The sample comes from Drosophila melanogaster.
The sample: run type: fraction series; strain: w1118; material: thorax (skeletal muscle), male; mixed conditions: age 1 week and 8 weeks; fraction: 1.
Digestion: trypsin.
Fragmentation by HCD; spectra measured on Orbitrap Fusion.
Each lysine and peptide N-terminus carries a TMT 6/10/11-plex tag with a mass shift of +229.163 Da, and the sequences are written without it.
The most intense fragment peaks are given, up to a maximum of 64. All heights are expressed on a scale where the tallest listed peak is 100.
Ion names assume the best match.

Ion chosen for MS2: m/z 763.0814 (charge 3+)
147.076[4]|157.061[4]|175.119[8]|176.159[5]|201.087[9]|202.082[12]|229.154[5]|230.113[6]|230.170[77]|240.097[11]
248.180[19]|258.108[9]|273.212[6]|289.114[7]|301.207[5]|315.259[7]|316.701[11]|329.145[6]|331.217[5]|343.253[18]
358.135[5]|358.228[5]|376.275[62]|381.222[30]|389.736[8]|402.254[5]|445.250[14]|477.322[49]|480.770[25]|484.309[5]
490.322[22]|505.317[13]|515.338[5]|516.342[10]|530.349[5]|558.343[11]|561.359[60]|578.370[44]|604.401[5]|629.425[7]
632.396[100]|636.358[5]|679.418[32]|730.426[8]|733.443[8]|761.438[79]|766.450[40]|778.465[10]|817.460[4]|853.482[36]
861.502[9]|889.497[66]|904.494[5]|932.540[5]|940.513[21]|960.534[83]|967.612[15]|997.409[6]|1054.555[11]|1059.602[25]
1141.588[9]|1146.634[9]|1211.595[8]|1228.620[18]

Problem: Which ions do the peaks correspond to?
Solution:
y1 +K: 376.28
y2 +T: 477.32
y3 +T: 578.37
y4 +T: 679.42
y5 +S: 766.45
y6 +S: 853.48
y7 +S: 940.51
y8 +N: 1054.56
y9 +S: 1141.59
y10 +S: 1228.62
b1 +L: 343.25
b2 +F: 490.32
b3 +A: 561.36
b4 +A: 632.40
b5 +E: 761.44
b6 +Q: 889.50
b7 +A: 960.53
b8 +V: 1059.60
b9 +S: 1146.63
y10-NH3: 1211.60
a1: 315.26
a4: 604.40
a5: 733.44
a6: 861.50
a7: 932.54
internal AE: 201.09
internal SN: 202.08
internal EQ-CO: 230.11
internal EQ-H2O: 240.10
internal EQ: 258.11
internal SSN: 289.11
internal AEQ: 329.15
cleaved tag: 230.17

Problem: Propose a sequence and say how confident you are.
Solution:
- LFAAEQAVSSNSSSTTTK, probability 90%